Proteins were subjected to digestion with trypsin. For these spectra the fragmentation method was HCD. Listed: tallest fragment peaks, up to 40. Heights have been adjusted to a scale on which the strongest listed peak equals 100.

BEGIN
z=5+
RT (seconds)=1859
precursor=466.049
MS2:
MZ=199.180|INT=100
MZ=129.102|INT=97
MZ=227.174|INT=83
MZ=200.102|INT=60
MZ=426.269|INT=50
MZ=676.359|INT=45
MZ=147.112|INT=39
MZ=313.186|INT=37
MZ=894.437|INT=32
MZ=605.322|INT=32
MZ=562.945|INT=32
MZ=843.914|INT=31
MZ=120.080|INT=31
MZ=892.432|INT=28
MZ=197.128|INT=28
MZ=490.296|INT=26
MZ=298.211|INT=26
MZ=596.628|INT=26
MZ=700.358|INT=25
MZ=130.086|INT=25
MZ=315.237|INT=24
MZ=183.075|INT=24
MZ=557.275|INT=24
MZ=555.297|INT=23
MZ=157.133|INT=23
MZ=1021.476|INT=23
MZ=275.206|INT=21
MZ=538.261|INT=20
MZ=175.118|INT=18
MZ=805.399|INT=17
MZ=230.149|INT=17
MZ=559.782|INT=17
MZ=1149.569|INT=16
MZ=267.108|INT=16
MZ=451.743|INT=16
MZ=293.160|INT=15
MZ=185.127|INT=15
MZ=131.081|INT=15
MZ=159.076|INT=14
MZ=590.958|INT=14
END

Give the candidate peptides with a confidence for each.
ILAQITGTEHLKESEADNTKK
Probability: 99%

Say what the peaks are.
129.102 y1-H2O | 130.086 y1-NH3 | 131.081 int. TG-CO | 147.112 y1 | 157.133 int. LA-CO | 159.076 int. TG | 185.127 int. LA | 199.180 a2 | 200.102 int. AQ | 227.174 b2 | 230.149 int. TK | 267.108 int. EH | 275.206 y2 | 298.211 b3 | 313.186 int. LAQ | 426.269 b4 | 490.296 y4 | 562.945 y15+++ | 596.628 y16+++ | 605.322 y5 | 676.359 y6 | 700.358 y12++ | 805.399 y7 | 843.914 y15++ | 892.432 y8 | 894.437 y16++ | 1021.476 y9 | 1149.569 y10

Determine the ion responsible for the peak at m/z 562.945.
The m/z 562.945 peak is y15+++, meaning the last 15 residues (GTEHLKESEADNTKK), charge 3+.

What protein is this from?
PDZ and LIM domain protein 5 (PDLIM5, Q96HC4), residues 285 to 305.

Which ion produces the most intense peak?
What appears at m/z 199.180 is a2, namely the first 2 residues (IL), charge 1+, minus CO.